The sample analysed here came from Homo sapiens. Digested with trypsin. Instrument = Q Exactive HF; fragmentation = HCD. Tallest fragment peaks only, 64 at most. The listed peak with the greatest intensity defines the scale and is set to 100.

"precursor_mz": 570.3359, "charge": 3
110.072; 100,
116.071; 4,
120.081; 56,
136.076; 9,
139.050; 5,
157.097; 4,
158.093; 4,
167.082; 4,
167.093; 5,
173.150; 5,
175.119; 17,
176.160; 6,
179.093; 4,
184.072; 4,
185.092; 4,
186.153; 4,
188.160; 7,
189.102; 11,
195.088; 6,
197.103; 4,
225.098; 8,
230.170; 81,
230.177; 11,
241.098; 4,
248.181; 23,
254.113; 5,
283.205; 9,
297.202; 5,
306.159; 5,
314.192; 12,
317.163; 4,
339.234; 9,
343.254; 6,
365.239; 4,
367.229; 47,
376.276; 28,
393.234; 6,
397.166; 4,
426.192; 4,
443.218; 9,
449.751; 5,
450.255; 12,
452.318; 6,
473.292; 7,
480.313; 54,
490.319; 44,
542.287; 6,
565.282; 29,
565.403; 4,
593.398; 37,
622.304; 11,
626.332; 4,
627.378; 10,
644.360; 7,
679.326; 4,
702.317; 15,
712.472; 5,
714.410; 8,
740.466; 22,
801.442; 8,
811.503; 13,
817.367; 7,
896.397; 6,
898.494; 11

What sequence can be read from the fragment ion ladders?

Precursor: m/z 570.3359; charge: 3+; neutral mass: 1707.986 Da.

y series, reading in from the C-terminus, initial value water plus a proton (19.018):
y1 376.276: +357.258 = K(+229.16)
y2 490.319: +114.043 = N
y3 627.378: +137.059 = H
y4 714.410: +87.032 = S
y5 801.442: +87.032 = S
y6 898.494: +97.052 = P
Between the last y ion and the whole peptide (MH+): 810.50 = residues not identified by this step

b ladder as read from the N-terminus, with a proton (1.007) as the base:
b1 367.229: +366.222 = H with the terminal +229.16
b2 480.313: +113.084 = L/I
b3 593.398: +113.085 = L/I
b4 740.466: +147.068 = F
b5 811.503: +71.037 = A

The matching sequence is (tmt)-HIIFAPSSHNK(tmt), which has a calculated mass of 1707.983 Da. Telling L from I takes more than these masses.

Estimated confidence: almost certain
Fragment ions: 376.276 (y1 +K(tmt)) | 490.319 (y2 +N) | 627.378 (y3 +H) | 314.192 (y3 2+) | 714.410 (y4 +S) | 801.442 (y5 +S) | 898.494 (y6 +P) | 449.751 (y6 2+) | 367.229 (b1 +(tmt)-H) | 480.313 (b2 +I) | 593.398 (b3 +I) | 297.202 (b3 2+) | 740.466 (b4 +F) | 811.503 (b5 +A) | 473.292 (y2-NH3) | 339.234 (a1) | 452.318 (a2) | 565.403 (a3) | 712.472 (a4) | 157.097 (PS-CO internal) | 167.082 (PS-H2O internal) | 185.092 (PS internal) | 197.103 (SH-CO internal) | 225.098 (SH internal) | 110.072 (immonium H) | 120.081 (immonium F) | 230.170 (intact tag)